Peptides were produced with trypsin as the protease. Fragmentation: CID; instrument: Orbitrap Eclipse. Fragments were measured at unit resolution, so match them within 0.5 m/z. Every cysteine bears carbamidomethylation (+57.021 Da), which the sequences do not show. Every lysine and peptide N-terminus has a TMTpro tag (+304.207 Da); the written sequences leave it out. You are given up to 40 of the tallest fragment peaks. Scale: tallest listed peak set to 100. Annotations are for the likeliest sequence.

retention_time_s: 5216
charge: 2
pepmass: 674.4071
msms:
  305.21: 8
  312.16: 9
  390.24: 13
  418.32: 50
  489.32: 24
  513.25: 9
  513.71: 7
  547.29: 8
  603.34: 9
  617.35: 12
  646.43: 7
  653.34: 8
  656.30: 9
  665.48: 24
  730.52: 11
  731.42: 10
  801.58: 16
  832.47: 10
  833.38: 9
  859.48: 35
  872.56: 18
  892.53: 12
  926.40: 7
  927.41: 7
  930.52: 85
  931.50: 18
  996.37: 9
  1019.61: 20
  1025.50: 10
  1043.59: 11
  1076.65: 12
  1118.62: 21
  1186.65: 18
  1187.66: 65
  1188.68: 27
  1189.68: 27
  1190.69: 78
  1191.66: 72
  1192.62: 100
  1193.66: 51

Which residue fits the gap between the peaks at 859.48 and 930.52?
A residue mass of 71.04, that of alanine (A), matches the observed gap of 71.04.

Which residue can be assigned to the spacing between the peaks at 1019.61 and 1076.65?
A residue mass of 57.02, that of glycine (G), matches the observed gap of 57.04.

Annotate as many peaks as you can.
547.29 -> y5 | 731.42 -> y7 +LA | 859.48 -> y9 +GA | 930.52 -> y10 +A | 418.32 -> b1 +L | 489.32 -> b2 +A | 617.35 -> b4 +GA | 730.52 -> b5 +L | 801.58 -> b6 +A | 872.56 -> b7 +A | 1019.61 -> b8 +F | 1076.65 -> b9 +G | 312.16 -> y3-NH3 | 390.24 -> a1 | 665.48 -> precursor-H2O^2 | 931.50 -> y10+i

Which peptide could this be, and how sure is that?
LAGALAAFGPR [0.99]

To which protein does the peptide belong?
RNA binding methyltransferase FtsJ like (KY5_1683c, A0A291Q4P0), residues 73 to 83.